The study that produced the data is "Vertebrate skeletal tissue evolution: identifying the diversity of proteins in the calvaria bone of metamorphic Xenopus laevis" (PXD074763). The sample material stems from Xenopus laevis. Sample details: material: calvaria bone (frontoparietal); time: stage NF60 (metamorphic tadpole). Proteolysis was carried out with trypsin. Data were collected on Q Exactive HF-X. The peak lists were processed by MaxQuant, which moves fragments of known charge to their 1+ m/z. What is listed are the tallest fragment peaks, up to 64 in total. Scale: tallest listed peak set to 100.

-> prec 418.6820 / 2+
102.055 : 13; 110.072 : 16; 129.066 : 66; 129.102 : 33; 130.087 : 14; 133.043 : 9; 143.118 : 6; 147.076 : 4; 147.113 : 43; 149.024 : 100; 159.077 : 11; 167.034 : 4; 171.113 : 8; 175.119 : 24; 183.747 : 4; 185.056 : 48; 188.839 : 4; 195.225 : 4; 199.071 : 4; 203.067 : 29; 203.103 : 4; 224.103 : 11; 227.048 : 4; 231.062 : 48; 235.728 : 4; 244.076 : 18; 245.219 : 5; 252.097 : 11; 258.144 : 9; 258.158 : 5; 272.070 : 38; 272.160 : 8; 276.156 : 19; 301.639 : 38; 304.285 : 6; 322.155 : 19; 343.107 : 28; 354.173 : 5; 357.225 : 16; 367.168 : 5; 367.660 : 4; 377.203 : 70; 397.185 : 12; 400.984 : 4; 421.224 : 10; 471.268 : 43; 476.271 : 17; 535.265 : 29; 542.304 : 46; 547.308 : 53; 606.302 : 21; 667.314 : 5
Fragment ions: 175.119 = y(1), 322.155 = y(2), 421.224 = y(3), 535.265 = y(4), 606.302 = y(5), 231.062 = b(2), 258.158 = y(2)-CH4SO, 357.225 = y(3)-CH4SO, 471.268 = y(4)-CH4SO, 542.304 = y(5)-CH4SO, 203.067 = a(2)
Top candidate: DDANVM[Oxidation]R
Confidence: 99%
Competing matches: none close
Formula: C31H53N11O14S | Calculated mass: 835.3494 Da | Bonds covered: 5 of 6 | Precursor neutral mass: 835.349 Da | Cleavage: one end was not made by the enzyme